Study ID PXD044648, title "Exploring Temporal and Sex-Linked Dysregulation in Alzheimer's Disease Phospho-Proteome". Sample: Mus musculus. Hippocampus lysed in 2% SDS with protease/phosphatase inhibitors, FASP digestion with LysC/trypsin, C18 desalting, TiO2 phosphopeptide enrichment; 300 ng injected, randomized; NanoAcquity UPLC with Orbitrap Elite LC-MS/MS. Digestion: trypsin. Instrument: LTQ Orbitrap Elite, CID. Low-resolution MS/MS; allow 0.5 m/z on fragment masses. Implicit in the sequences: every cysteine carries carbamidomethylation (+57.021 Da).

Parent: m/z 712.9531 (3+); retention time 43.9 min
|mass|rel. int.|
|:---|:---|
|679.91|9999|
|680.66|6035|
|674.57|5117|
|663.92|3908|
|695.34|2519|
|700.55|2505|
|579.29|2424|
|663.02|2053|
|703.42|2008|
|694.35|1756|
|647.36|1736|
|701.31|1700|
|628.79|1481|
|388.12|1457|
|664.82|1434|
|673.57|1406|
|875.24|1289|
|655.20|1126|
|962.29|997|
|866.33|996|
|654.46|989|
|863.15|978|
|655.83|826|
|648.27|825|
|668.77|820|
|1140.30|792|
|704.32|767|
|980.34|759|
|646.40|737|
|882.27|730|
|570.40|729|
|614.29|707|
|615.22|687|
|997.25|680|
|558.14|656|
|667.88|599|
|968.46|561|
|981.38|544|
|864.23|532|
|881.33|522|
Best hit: EDSRTEYVCDS[Phospho]PTEGPSK (confidence 85%)
Chemical formula: C83H130N23O39PS
Theoretical neutral mass: 2135.8355 Da
Matched intensity: 32%
Bonds covered: 5 of 17
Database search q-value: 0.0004
From protein: Vezatin (Vezt, Q3ZK22)
Position in protein: 657-674
Precursor neutral mass: 2135.837 Da
Order not fixed by the main ion series: E1-Y7, S11-E14, G15-K18
Matched peaks:
ion	m/z
precursor-H3PO4(3+)	679.91
y10(2+)	579.29
b11-H3PO4(2+)	663.02
y4	388.12
b14(2+)	875.24
b8-H2O	962.29
b14-H2O(2+)	866.33
y8	882.27
y9	997.25
b7	881.33